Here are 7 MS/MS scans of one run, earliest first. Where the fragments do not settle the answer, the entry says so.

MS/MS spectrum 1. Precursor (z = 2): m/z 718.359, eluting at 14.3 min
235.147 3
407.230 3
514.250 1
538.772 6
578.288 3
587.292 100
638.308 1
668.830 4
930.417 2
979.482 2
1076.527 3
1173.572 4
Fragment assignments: 407.230 y_3, 979.482 y_8, 1076.527 y_9, 538.772 y_9 2+, 1173.572 y_10, 587.292 y_10 2+, 668.830 y_11 2+, 578.288 y_10-H2O 2+, 235.147 a_2
Ranking:
1) VYPPEKGEEYPK	probable

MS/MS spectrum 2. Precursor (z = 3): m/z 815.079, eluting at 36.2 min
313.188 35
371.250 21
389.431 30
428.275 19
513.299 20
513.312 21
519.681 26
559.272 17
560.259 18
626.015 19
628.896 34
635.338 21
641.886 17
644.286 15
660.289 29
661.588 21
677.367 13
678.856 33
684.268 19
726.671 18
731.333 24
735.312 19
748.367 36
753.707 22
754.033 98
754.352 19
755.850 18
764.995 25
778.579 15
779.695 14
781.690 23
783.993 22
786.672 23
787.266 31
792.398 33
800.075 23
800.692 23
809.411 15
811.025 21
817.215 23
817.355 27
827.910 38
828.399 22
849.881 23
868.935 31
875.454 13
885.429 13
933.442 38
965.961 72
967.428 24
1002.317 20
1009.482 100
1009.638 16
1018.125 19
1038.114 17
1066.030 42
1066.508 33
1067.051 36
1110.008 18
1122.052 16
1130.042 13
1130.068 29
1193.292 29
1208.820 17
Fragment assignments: 965.961 y_17 2+, 1009.482 y_18 2+, 1066.030 y_19 2+, 1130.042 y_20 2+, 753.707 y_20 3+, 313.188 b_3, 513.299 b_5, 809.411 parent-NH3 3+
Ranking:
1) AIQISYNPDQPSKPNNIES(+27.99)ATK	unlikely
2) AIQISYNPDQPS(+27.99)KPNNIESATK	unlikely
3) AIQISYNPDQPSKPNNIESAT(+27.99)K	unlikely
Same sequence; the site is what is uncertain.

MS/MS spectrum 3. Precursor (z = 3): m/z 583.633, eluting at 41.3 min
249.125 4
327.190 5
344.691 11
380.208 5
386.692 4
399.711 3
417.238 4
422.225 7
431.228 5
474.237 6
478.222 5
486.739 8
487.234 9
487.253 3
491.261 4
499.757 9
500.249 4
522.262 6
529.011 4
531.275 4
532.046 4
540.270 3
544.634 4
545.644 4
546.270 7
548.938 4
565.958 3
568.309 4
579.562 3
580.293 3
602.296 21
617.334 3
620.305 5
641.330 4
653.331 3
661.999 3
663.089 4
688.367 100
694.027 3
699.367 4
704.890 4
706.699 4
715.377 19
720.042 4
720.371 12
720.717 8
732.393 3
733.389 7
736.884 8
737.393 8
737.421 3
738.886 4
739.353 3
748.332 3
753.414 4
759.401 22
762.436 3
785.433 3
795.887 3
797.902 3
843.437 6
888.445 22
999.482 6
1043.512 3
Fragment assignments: 478.222 y_3, 688.367 y_5, 344.691 y_5 2+, 759.401 y_6, 380.208 y_6 2+, 888.445 y_7, 736.884 y_12 2+, 620.305 b_5, 733.389 b_6, 431.228 b_7 2+, 531.275 b_9 2+, 999.482 y_8-NH3, 499.757 y_8-H2O 2+, 500.249 y_8-NH3 2+, 474.237 b_4-H2O, 602.296 b_5-H2O, 715.377 b_6-H2O, 843.437 b_7-H2O, 422.225 b_7-H2O 2+, 486.739 b_8-H2O 2+, 487.234 b_8-NH3 2+, 1043.512 b_9-H2O, 522.262 b_9-H2O 2+, 249.125 a_2, 491.261 FKSQ internal, 737.393 y_12 2+ isotope
Ranking:
1) EFKSQLQEAPLEW(+15.99)K	likely

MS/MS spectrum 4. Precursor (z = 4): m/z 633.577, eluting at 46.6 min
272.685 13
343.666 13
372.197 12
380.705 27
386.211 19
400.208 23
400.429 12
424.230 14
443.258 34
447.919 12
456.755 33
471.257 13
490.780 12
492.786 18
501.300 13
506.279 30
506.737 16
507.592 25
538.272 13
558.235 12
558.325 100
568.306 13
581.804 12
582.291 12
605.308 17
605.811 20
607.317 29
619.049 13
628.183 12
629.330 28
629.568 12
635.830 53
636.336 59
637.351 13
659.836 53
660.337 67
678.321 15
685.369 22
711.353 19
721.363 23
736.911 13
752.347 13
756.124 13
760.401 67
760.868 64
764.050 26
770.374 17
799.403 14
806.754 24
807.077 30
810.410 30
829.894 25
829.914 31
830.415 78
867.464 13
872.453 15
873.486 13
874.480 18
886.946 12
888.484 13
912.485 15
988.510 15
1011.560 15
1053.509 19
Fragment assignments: 501.300 y_4, 558.325 y_5, 760.868 y_13 2+, 507.592 y_13 3+, 810.410 y_14 2+, 764.050 y_20 3+, 806.754 y_21 3+, 605.308 y_21 4+, 636.336 b_6, 799.403 b_7, 400.208 b_7 2+, 912.485 b_8, 456.755 b_8 2+, 1011.560 b_9, 506.279 b_9 2+, 872.453 y_7-NH3, 752.347 y_13-NH3 2+, 629.330 parent-NH3 4+
Ranking:
1) LKEGAHYLVWGVSSDLW(+31.99)GEKPK	unlikely
2) LKEGAHYLVW(+31.99)GVSSDLWGEKPK	unlikely
Same sequence; the site is what is uncertain.

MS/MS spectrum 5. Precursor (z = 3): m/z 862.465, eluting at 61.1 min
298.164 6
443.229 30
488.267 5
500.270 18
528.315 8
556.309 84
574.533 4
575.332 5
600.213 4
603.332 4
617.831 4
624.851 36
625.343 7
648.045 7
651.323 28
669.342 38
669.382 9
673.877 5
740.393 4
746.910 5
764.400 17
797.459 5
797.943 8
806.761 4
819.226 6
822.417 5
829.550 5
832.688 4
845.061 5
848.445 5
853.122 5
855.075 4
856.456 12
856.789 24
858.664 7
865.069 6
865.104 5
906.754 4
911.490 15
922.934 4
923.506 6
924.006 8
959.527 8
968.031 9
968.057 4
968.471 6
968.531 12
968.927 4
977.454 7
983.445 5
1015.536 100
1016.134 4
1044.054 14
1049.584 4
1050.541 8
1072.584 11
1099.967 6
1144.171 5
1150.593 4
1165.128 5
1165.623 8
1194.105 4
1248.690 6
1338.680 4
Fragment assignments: 488.267 y_4, 651.323 y_5, 764.400 y_6, 669.342 y_11 2+, 923.506 y_16 2+, 1015.536 y_18 2+, 443.229 b_4, 556.309 b_5, 740.393 b_7, 1248.690 b_12, 624.851 b_12 2+, 746.910 b_14 2+, 911.490 b_17 2+, 968.031 b_18 2+, 1049.584 b_19 2+, 959.527 b_18-NH3 2+, 528.315 a_5, 856.456 parent-H2O 3+, 856.789 parent-NH3 3+, 924.006 y_16 2+ isotope, 968.531 b_18 2+ isotope
Ranking:
1) (+57.02)-LSGQLPSPSKPVPFTEVLYNAQR	unlikely

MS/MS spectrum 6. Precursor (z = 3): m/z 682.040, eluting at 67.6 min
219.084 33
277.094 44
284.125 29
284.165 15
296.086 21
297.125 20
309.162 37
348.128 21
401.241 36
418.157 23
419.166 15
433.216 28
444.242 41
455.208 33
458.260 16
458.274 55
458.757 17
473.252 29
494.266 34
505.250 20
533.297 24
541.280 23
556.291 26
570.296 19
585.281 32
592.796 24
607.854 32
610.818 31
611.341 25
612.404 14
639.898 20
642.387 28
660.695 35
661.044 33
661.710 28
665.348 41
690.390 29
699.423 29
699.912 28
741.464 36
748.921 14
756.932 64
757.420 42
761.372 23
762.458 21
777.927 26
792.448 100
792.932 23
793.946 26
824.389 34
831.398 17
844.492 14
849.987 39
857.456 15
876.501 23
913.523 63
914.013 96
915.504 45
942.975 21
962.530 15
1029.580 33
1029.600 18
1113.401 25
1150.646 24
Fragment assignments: 690.390 y_5, 915.504 y_7, 458.260 y_7 2+, 699.423 y_12 2+, 756.932 y_13 2+, 792.448 y_14 2+, 913.523 y_16 2+, 219.084 b_2, 348.128 b_3, 831.398 b_8, 777.927 b_15 2+, 473.252 y_3-NH3, 284.125 b_3-CH4SO, 556.291 b_11-H2O 2+, 458.757 y_7 2+ isotope
Ranking:
1) AM(+15.99)EIADALGKIPQTVLW(+15.99)R	unlikely

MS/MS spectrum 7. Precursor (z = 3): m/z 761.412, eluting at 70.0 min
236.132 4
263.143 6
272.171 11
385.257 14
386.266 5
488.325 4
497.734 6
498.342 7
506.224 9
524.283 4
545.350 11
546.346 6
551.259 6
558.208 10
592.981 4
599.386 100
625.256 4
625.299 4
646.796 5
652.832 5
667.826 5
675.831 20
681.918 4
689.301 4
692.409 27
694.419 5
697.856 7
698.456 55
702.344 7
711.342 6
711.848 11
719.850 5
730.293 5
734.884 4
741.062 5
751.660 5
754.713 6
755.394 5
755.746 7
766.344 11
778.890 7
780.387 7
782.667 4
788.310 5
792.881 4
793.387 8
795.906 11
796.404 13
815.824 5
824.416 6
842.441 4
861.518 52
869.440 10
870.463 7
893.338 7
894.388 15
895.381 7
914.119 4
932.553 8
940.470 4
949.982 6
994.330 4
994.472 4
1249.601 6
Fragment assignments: 272.171 y_2, 385.257 y_3, 498.342 y_4, 599.386 y_5, 698.456 y_6, 861.518 y_7, 932.553 y_8, 795.906 y_14 2+, 869.440 y_15 2+, 545.350 b_5, 692.409 b_6, 524.283 b_9 2+, 1249.601 b_11, 625.299 b_11 2+, 675.831 b_12 2+, 711.342 b_13 2+, 792.881 b_14 2+, 702.344 b_13-H2O 2+, 940.470 b_17-H2O 2+, 755.394 parent-H2O 3+, 755.746 parent-NH3 3+, 488.325 KVFI internal, 558.208 PEQ(+0.98)SD internal, 711.848 b_13 2+ isotope, 793.387 b_14 2+ isotope, 796.404 y_14 2+ isotope
Ranking:
1) GKVFIFPEQ(+0.98)SDTAYVTLIPR	probable

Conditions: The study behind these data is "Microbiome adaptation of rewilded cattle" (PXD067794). The sample originates from Bos taurus. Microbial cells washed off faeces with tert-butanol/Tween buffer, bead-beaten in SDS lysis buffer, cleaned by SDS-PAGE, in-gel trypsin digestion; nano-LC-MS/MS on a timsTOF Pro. Recorded for this sample: material: feces; setting: rewilded free-ranging herd, forest and coastal foraging; extract: microbial cell protein, in-gel tryptic digest. The protease here was trypsin. The data come from timsTOF Pro.